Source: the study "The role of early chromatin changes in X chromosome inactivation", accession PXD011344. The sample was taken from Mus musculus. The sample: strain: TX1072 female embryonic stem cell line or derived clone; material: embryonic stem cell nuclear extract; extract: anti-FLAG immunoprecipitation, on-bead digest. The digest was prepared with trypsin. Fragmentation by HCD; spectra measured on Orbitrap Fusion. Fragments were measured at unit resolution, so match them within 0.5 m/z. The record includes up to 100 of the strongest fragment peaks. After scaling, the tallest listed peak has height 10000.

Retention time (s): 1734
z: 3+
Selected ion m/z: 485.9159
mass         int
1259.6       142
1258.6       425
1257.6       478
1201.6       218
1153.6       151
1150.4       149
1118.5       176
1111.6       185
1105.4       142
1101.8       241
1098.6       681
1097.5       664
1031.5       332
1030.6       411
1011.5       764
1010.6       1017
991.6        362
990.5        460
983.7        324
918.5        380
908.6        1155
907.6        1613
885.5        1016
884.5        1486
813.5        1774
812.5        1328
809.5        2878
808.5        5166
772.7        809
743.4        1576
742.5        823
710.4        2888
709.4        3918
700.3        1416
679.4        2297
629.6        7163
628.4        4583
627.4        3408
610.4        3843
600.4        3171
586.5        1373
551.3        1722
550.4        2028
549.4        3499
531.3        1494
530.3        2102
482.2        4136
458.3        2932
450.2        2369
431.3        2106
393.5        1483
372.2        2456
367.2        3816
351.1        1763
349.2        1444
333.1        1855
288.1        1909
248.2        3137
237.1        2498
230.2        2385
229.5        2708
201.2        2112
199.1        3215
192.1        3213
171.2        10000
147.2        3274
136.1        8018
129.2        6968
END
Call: VVGCSCVVVKDYGK
Certainty: 0.99
Close rivals: none found
Molecular formula: C63H106N16O19S2
Calculated mass: 1454.7262 Da
Precursor mass error: -0.2 ppm
Bonds covered: 10 of 13
Measured neutral mass: 1454.726 Da
Stretches of unproven order: G3-C4, Y12-G13
Marked peaks: 129.2 is y1-H2O, 136.1 is Y immonium, 147.2 is y1, 171.2 is a2, 199.1 is b2, 349.2 is y3-H2O, 367.2 is y3, 482.2 is y4, 549.4 is y10^2+, 610.4 is y5, 629.6 is y12^2+, 709.4 is y6, 808.5 is y7, 809.5 is y7 13C, 907.6 is y8, 908.6 is y8 13C, 1010.6 is y9, 1011.5 is y9 13C, 1097.5 is y10, 1257.6 is y12, 1258.6 is y12 13C